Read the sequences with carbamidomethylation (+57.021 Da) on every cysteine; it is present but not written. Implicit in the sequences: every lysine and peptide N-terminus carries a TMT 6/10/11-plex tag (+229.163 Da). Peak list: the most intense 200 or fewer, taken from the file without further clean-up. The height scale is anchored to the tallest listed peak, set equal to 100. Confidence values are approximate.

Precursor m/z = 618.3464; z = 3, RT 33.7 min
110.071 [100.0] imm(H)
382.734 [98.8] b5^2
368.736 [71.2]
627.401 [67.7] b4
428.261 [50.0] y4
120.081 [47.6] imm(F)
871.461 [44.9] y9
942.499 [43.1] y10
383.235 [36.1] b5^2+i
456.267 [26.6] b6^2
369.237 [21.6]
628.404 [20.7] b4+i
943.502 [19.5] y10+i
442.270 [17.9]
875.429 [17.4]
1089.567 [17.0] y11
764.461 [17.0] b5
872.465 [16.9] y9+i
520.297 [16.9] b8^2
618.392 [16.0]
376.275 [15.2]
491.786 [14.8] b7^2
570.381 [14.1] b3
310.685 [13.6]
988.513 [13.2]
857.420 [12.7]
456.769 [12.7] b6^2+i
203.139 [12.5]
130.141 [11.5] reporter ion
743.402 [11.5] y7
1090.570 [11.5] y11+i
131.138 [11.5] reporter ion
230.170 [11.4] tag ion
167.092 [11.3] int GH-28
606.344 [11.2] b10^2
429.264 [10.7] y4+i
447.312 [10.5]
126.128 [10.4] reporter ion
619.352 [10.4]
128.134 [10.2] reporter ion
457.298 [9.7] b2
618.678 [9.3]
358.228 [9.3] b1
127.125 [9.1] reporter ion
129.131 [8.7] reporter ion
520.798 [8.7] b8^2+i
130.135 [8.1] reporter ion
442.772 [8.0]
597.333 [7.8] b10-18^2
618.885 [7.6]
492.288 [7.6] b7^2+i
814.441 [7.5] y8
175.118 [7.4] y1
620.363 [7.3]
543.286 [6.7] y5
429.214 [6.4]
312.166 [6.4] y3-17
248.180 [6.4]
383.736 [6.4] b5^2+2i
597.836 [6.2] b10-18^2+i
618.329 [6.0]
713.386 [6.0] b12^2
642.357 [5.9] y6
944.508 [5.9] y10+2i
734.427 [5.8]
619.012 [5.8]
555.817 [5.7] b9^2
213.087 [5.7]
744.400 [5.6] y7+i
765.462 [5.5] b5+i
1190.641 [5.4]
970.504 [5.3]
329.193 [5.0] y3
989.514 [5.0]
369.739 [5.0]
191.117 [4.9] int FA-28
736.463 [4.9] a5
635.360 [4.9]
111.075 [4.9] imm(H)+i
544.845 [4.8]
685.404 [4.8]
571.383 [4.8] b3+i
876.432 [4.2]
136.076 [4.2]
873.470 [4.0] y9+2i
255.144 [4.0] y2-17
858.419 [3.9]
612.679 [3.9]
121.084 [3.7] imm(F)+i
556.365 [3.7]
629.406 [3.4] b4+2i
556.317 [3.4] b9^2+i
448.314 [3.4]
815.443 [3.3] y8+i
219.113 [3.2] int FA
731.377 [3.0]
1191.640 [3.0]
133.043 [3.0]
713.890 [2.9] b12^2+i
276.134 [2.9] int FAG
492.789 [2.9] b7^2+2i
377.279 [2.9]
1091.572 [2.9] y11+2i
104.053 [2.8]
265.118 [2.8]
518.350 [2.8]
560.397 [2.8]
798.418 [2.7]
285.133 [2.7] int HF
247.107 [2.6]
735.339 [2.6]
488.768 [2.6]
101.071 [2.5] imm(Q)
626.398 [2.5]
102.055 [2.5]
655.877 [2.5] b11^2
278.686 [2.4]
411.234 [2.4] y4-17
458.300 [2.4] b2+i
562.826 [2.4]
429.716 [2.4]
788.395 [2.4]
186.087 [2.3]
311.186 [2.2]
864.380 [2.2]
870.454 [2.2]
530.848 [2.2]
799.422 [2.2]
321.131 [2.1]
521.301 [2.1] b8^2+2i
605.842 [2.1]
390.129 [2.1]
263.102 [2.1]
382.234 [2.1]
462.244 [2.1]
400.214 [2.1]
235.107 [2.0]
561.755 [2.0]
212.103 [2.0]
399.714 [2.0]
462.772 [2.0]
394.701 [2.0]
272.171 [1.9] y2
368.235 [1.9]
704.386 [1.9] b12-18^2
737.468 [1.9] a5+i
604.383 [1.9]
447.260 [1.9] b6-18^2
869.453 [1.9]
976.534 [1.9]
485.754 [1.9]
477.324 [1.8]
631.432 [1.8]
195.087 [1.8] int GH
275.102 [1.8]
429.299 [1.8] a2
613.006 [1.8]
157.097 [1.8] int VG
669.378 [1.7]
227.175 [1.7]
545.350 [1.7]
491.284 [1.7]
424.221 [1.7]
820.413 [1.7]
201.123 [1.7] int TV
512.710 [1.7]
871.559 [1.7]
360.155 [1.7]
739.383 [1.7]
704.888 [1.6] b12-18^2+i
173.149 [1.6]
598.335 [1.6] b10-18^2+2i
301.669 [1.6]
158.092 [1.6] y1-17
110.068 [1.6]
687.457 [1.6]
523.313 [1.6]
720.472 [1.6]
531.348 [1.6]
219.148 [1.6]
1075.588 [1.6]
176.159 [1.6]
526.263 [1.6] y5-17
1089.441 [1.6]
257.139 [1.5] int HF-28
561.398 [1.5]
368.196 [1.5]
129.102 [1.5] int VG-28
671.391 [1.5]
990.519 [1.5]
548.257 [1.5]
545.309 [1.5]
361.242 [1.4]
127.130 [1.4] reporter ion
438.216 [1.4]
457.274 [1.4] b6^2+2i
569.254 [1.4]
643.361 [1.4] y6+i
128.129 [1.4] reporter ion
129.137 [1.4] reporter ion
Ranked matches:
#1 QVLGHFAGATVDVGPR - 99%
Mods: only the fixed ones; Chemical formula: C80[13C]4H134N23[15N]O23; Precursor error: +0.8 ppm; Share of listed intensity explained: 67%; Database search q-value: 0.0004; Protein match: Aminodeoxychorismate/anthranilate synthase component II (DQK91_05020, A0A6P1ZJX3); Protein positions: 84-99; Protein's organism: Oceanidesulfovibrio marinus; Measured neutral mass: 1852.017 Da; Cleavage: one end was not made by the enzyme

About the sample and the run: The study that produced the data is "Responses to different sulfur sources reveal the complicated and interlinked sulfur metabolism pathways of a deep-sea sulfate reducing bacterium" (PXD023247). Sample: Oceanidesulfovibrio marinus. Conditions of this sample: run type: fraction series; strain: CS1; material: cells. Digestion protease: trypsin. Fragment spectra were generated by HCD and measured on Q Exactive Plus.